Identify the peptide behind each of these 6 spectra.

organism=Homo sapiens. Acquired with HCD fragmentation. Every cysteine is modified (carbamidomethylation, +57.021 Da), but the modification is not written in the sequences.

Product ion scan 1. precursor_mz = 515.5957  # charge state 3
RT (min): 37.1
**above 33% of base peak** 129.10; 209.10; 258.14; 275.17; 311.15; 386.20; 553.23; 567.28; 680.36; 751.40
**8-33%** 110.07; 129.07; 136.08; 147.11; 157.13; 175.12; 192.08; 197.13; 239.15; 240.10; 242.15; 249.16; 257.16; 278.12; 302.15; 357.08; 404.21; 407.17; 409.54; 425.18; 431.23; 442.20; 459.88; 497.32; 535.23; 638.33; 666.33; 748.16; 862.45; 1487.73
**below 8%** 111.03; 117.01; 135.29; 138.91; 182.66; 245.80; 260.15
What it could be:
1) AHSEQLQALYEQK - 99%
Monoisotopic mass: 1543.7631 Da; Mass error: +1.4 ppm; Share of listed intensity explained: 71%; Cleavages seen: 10 of 12; Protein match: Thioredoxin domain-containing protein 11 (TXNDC11, Q6PKC3); Protein's organism: Homo sapiens; Order not shown by the fragments: A1-H2, S3-E4
Assigned peaks:
ion	m/z
imm(H)	110.07
y_1-18	129.10
imm(Y)	136.08
y_1	147.11
b_2	209.10
y_2-18	257.16
y_2-17	258.14
y_2	275.17
b_3-18	278.12
y_3-18	386.20
y_3	404.21
b_4-18	407.17
b_4	425.18
y_7-18(2+)	431.23
b_5-18	535.23
b_5	553.23
y_4	567.28
a_6	638.33
b_6	666.33
y_5	680.36
y_6	751.40
y_7-17	862.45

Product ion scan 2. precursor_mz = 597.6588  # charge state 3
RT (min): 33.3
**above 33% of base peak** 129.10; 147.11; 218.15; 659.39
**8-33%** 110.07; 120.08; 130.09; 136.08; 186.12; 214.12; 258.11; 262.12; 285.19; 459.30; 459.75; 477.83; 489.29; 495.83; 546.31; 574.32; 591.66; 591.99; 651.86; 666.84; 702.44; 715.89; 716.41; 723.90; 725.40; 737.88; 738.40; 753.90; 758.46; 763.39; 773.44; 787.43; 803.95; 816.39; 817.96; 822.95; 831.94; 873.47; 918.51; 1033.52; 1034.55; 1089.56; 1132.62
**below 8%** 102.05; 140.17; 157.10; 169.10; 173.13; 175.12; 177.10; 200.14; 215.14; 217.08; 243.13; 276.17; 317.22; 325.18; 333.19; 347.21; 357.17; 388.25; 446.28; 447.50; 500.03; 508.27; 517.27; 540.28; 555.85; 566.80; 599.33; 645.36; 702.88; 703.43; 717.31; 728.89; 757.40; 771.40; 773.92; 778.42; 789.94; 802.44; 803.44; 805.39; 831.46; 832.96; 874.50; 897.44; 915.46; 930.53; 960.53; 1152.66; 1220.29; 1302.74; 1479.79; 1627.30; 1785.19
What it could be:
1) KGVGFGLVDSEKDAAVAK - 99%
Monoisotopic mass: 1789.9574 Da; Mass error: -1.6 ppm; Share of listed intensity explained: 64%; Cleavages seen: 16 of 17; Protein match: Calsequestrin-1 (CASQ1, P31415); Protein's organism: Homo sapiens; Order not shown by the fragments: G4-F5
Assigned peaks:
ion	m/z
imm(E)	102.05
imm(F)	120.08
y_1-18	129.10
y_1-17	130.09
y_1	147.11
int GV	157.10
b_2-17	169.10
b_2	186.12
y_2-18	200.14
int GVG	214.12
int SE	217.08
y_2	218.15
int DAA	258.11
int GFG	262.12
b_3	285.19
y_3	317.22
b_4-17	325.18
y_4	388.25
y_5	459.30
y_9(2+)	459.75
b_5	489.29
y_10-18(2+)	508.27
y_10(2+)	517.27
b_6	546.31
y_11(2+)	566.80
y_6	574.32
parent-18(3+)	591.66
parent-17(3+)	591.99
y_13(2+)	651.86
b_7	659.39
b_13(2+)	666.84
b_15-18(2+)	728.89
b_15(2+)	737.88
y_15(2+)	753.90
b_8	758.46
b_16-18(2+)	778.42
y_16(2+)	803.44
b_17(2+)	822.95
y_8	831.46
y_17(2+)	831.94
b_9	873.47
b_10	960.53
y_10	1033.52
b_11	1089.56

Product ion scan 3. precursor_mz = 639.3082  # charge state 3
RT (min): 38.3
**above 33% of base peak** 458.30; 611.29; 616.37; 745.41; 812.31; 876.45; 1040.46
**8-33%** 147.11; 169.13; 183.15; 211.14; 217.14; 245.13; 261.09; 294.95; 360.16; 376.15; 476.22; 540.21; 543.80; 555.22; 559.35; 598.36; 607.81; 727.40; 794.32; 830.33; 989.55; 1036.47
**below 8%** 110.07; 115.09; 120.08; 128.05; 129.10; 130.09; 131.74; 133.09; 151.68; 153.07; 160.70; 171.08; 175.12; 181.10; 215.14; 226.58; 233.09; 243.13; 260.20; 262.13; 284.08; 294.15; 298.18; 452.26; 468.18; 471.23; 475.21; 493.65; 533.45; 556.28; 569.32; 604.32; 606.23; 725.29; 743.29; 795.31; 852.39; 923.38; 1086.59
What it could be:
1) SDHQSSTSPLMEGTPTIK - 99%
Monoisotopic mass: 1914.8993 Da; Mass error: +1.8 ppm; Share of listed intensity explained: 69%; Cleavages seen: 12 of 17; Protein match: Vam6/Vps39-like protein (VPS39, Q96JC1); Protein's organism: Homo sapiens; Order not shown by the fragments: S1-Q4, S6-T7, P15-T16
Assigned peaks:
ion	m/z
imm(H)	110.07
y_1-18	129.10
y_1-17	130.09
y_1	147.11
int PL-28	183.15
int PL	211.14
int TI	215.14
int LM-28	217.14
int ME-28	233.09
int LM	245.13
y_2	260.20
int ME	261.09
int SPL	298.18
y_4	458.30
b_4	468.18
y_10(2+)	543.80
b_5	555.22
y_5	559.35
y_6-18	598.36
y_6	616.37
b_7-18	725.29
y_7-18	727.40
b_7	743.29
y_7	745.41
b_8-18	812.31
b_8	830.33
y_8	876.45
y_9	989.55
b_10	1040.46
y_10	1086.59

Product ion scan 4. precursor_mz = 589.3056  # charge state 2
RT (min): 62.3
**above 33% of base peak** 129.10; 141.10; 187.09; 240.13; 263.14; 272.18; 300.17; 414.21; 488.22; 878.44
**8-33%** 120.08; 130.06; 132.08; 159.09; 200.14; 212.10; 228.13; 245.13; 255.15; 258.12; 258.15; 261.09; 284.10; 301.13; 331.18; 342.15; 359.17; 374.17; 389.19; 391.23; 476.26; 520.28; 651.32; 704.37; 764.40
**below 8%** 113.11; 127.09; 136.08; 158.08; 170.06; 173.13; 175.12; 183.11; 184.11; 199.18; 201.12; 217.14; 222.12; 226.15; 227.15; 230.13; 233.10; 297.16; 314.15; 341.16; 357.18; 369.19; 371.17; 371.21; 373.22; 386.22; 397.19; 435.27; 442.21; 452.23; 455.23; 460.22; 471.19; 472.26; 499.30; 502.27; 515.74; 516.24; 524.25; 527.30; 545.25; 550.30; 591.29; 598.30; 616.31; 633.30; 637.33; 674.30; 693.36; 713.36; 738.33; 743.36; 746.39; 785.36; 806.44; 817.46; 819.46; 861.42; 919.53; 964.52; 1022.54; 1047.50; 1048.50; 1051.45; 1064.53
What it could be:
1) LWNLMEKPF - 99%
Monoisotopic mass: 1176.6002 Da; Mass error: -3.0 ppm; Share of listed intensity explained: 47%; Cleavages seen: 7 of 8; Protein match: Potassium voltage-gated channel subfamily V member 2 (KCNV2, Q8TDN2); Protein's organism: Homo sapiens; Order not shown by the fragments: P8-F9
Assigned peaks:
ion	m/z
imm(F)	120.08
imm(W)	159.09
y_2	263.14
a_2	272.18
b_2	300.17
int NLM	359.17
int MEK-18	371.17
y_3-18	373.22
int LME	374.17
a_3	386.22
int MEK	389.19
y_3	391.23
b_3-17	397.19
b_3	414.21
int NLME	488.22
a_4	499.30
y_4-18	502.27
y_4	520.28
y_8-17(2+)	524.25
b_4	527.30
int WNLM	545.25
y_5	651.32
y_6-18	746.39
y_6	764.40
y_7-17	861.42
y_7	878.44
y_8-17	1047.50
y_8	1064.53

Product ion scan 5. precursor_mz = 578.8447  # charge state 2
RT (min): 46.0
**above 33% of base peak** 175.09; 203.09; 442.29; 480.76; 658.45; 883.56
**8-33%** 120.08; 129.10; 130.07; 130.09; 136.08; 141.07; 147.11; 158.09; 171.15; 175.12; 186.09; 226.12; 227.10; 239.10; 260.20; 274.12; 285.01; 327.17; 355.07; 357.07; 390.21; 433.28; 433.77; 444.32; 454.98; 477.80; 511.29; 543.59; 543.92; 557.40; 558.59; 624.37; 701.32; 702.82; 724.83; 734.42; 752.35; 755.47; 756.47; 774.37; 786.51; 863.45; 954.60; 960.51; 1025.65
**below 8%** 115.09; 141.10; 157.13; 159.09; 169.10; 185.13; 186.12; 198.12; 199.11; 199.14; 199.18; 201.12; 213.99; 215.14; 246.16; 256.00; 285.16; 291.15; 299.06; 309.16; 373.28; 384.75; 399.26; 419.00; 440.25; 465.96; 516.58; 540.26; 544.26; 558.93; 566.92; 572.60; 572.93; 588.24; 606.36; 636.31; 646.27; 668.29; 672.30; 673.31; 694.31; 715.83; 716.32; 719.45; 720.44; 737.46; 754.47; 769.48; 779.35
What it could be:
1) MAAPQTLALLK - 99%
Monoisotopic mass: 1155.6686 Da; Mass error: +5.4 ppm; Share of listed intensity explained: 51%; Cleavages seen: 10 of 10; Protein match: Sphingosine 1-phosphate receptor 2 (S1PR2, O95136); Protein's organism: Homo sapiens; Order not shown by the fragments: none
Assigned peaks:
ion	m/z
y_1-18	129.10
y_1-17	130.09
int AP-28	141.10
y_1	147.11
int LA-28	157.13
int AP	169.10
a_2	175.09
int LA	185.13
int PQ-28	198.12
b_2	203.09
int TL	215.14
int PQ	226.12
y_2	260.20
b_3	274.12
int PQT-18	309.16
int PQT	327.17
y_3	373.28
y_7-18(2+)	384.75
int TLAL	399.26
y_8-18(2+)	433.28
y_8-17(2+)	433.77
int PQTL	440.25
y_8(2+)	442.29
y_4	444.32
y_9(2+)	477.80
int PQTLA	511.29
y_5	557.40
int PQTLAL	624.37
y_6	658.45
y_7	786.51
y_8	883.56
y_9	954.60
y_10	1025.65

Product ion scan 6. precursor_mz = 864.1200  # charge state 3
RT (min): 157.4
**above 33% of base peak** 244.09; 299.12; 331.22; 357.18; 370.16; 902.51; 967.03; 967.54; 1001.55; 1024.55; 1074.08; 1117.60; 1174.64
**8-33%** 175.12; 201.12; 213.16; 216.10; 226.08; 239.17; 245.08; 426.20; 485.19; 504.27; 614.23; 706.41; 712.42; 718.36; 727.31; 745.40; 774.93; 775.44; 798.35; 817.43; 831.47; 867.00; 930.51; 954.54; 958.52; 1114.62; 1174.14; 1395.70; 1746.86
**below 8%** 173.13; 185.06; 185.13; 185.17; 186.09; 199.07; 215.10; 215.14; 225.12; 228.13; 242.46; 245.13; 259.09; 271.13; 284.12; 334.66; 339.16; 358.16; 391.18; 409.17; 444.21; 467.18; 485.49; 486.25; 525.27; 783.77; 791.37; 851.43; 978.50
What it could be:
1) NELSVDEAALHAAVIAINEAIDRR - 90%
Monoisotopic mass: 2589.3511 Da; Mass error: -5.0 ppm; Share of listed intensity explained: 63%; Cleavages seen: 12 of 23; Protein match: Ras GTPase-activating-like protein IQGAP1 (IQGAP1, P46940); Protein's organism: Homo sapiens; Order not shown by the fragments: N1-E2, A12-D22
Assigned peaks:
ion	m/z
int LS-28	173.13
y_1	175.12
int AL	185.13
int VI-28	185.17
int LS	201.12
int VI	213.16
int VD	215.10
a_2	216.10
b_2-18	226.08
int IN	228.13
b_2	244.09
int DE	245.08
y_2	331.22
b_3-18	339.16
b_3	357.18
b_4-18	426.20
b_4	444.21
b_5-18	525.27
y_13(2+)	706.41
y_21(3+)	745.40
y_14(2+)	774.93
y_14(2+) M+1	775.44
y_15(2+)	831.47
y_16(2+)	867.00
y_17(2+)	902.51
y_18-17(2+)	958.52
y_18(2+)	967.03
y_18(2+) M+1	967.54
y_19(2+)	1024.55
y_20(2+)	1074.08
y_21(2+)	1117.60
y_22(2+)	1174.14
y_22(2+) M+1	1174.64